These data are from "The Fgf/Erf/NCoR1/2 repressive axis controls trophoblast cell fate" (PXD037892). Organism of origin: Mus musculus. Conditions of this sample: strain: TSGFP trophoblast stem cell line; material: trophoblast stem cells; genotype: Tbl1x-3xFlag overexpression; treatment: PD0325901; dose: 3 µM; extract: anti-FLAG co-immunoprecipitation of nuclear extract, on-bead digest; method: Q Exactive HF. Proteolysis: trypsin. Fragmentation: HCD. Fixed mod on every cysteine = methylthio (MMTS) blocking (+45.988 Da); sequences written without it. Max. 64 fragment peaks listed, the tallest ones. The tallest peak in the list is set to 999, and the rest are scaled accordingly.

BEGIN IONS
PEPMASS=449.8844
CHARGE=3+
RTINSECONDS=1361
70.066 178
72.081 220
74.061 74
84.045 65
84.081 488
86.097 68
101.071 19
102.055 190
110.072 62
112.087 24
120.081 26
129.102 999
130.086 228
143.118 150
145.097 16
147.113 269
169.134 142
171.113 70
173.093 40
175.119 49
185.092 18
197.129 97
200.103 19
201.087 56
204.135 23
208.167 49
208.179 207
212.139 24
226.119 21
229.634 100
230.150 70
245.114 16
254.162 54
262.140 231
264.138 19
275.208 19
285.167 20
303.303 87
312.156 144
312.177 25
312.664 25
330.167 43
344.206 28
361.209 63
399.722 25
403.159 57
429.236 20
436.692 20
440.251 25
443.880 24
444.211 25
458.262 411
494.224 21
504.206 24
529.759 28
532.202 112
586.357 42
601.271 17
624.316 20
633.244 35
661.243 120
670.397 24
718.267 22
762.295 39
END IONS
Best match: RPCEETKPVDK, 99%
Mods: only the fixed ones | Chemical formula: C55H94N16O19S2 | Monoisotopic mass: 1346.6323 Da | Error: -0.7 ppm | Matched intensity: 79% | Backbone bonds with an ion: 9 of 10 | Order not fixed by the main ion series: R1-P2
Matched peaks: 70.066 = imm(P); 72.081 = imm(V); 74.061 = y1²⁺; 84.045 = imm(E-H2O); 84.081 = imm(K-NH3); 102.055 = imm(E); 112.087 = imm(R-NH3); 129.102 = y1-H2O; 130.086 = y1-NH3; 147.113 = y1; 169.134 = internal PV-CO; 197.129 = internal PV; 212.139 = internal TK-H2O; 229.634 = y4²⁺; 230.150 = internal TK; 245.114 = y2-NH3; 254.162 = b2; 262.140 = y2; 285.167 = y5-NH3²⁺; 312.156 = internal PVD; 344.206 = y6²⁺; 361.209 = y3; 399.722 = y7-H2O²⁺; 403.159 = b3; 436.692 = b7-H2O²⁺; 440.251 = y4-H2O; 443.880 = p-H2O³⁺; 444.211 = p-NH3³⁺; 458.262 = y4; 494.224 = b8²⁺; 504.206 = a4; 532.202 = b4; 586.357 = y5; 601.271 = b10²⁺; 661.243 = b5; 762.295 = b6